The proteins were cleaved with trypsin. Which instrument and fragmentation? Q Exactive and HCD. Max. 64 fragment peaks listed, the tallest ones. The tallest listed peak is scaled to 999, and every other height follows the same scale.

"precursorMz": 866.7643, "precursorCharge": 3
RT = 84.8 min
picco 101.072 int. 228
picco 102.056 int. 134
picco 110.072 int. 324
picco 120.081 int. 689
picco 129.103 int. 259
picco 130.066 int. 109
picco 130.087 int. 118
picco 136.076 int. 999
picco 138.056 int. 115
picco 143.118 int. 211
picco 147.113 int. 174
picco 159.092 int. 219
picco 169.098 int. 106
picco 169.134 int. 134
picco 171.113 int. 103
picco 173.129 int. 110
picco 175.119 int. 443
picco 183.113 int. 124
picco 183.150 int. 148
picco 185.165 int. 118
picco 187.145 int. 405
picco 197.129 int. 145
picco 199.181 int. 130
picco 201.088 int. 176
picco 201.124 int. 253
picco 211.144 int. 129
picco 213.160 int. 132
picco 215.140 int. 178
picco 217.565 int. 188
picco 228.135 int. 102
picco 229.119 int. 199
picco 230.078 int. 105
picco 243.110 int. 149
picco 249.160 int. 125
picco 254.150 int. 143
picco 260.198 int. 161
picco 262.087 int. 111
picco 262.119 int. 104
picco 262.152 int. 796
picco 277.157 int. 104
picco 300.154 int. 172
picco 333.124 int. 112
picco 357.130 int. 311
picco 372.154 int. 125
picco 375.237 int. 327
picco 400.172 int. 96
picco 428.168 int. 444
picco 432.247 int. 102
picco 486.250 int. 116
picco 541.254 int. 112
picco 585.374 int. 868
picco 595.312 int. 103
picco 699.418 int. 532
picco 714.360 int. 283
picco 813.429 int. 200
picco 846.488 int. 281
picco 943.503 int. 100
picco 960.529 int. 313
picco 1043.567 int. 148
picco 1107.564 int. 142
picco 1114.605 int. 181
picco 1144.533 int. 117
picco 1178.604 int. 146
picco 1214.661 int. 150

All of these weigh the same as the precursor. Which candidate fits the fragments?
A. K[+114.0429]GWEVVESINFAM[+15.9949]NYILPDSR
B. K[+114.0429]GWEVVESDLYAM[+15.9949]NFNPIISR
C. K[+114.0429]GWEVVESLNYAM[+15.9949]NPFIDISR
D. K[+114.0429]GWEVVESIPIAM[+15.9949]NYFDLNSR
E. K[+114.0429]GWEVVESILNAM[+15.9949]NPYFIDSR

B, which is K[+114.0429]GWEVVESDLYAM[+15.9949]NFNPIISR. b and y ions matched: 5 for A, 13 for B, 6 for C, 5 for D and 5 for E.

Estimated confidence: confident
Explained peaks:
ion	m/z
y(1)	175.119
y(2)	262.152
y(3)	375.237
y(5)	585.374
y(6)	699.418
y(7)	846.488
y(8)	960.529
y(9)	1107.564
y(10)	1178.604
b(3)	486.250
b(5)	714.360
b(6)	813.429
b(9)	1144.533
y(8)-NH3	943.503
y(9)-CH4SO	1043.567
y(10)-CH4SO	1114.605
internal IS-CO	173.129
internal IS-H2O	183.113
internal PI-CO	183.150
internal IS	201.124
internal PI	211.144
internal EV	229.119
internal LY-CO	249.160
internal M[+15.9949]N	262.087
internal NF	262.119
internal LY	277.157
internal AM[+15.9949]N	333.124
imm. E	102.056
imm. F	120.081
imm. Y	136.076
imm. W	159.092